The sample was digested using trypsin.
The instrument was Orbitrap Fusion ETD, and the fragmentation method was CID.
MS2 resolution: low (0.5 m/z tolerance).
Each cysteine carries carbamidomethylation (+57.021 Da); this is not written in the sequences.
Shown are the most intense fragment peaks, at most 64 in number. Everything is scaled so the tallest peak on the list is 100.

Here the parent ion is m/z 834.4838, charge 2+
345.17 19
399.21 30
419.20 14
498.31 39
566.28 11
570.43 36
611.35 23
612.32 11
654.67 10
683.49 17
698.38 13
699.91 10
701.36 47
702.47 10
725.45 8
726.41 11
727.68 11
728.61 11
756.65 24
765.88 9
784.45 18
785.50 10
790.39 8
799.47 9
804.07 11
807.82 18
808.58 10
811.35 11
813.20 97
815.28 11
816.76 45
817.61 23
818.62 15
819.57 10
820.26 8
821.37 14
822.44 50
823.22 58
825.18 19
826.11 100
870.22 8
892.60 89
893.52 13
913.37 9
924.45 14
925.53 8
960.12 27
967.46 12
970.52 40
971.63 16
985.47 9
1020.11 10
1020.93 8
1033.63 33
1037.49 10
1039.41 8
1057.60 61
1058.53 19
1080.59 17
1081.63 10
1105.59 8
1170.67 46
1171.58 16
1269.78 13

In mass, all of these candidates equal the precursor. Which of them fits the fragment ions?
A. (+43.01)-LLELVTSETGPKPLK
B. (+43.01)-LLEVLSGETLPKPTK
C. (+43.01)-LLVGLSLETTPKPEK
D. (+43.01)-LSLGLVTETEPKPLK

B, (+43.01)-LLEVLSGETLPKPTK. Compare the matched b and y ions: 7 for A, 16 for B, 2 for C and 2 for D.

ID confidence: 85%
Fragment assignments:
345.17 → y3
570.43 → y5
683.49 → y6
784.45 → y7
970.52 → y9
1057.60 → y10
1170.67 → y11
1269.78 → y12
699.91 → y13^2
756.65 → y14^2
399.21 → b3
498.31 → b4
611.35 → b5
698.38 → b6
985.47 → b9
967.46 → b9-H2O
1080.59 → b10-H2O
612.32 → b5 iso1
785.50 → y7 iso1
971.63 → y9 iso1
1058.53 → y10 iso1
1081.63 → b10-H2O iso1
1171.58 → y11 iso1